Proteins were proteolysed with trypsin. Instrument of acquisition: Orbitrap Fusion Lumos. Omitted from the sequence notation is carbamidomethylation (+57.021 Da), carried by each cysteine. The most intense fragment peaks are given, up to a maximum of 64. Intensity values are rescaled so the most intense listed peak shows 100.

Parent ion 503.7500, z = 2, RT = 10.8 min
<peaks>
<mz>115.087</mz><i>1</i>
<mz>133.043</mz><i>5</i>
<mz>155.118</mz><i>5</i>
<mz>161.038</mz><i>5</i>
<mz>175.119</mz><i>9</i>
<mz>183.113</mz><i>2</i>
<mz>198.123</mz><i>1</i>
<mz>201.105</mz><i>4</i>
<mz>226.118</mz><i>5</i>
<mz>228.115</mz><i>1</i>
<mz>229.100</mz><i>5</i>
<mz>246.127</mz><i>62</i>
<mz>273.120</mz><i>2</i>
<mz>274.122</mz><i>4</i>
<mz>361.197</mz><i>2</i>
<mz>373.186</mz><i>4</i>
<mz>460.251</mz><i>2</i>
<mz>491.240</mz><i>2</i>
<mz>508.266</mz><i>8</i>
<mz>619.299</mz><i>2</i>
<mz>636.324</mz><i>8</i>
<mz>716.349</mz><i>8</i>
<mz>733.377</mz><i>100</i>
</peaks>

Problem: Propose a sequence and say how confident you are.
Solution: CIPQFWR
ID confidence: confident, 99%

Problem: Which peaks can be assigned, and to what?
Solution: 133.043 (a1+); 175.119 (y1+); 198.123 (internal PQ-CO); 226.118 (internal PQ); 246.127 (a2+); 274.122 (b2+); 361.197 (y2+); 373.186 (internal PQF); 491.240 (y3-NH3+); 508.266 (y3+); 619.299 (y4-NH3+); 636.324 (y4+); 716.349 (y5-NH3+); 733.377 (y5+)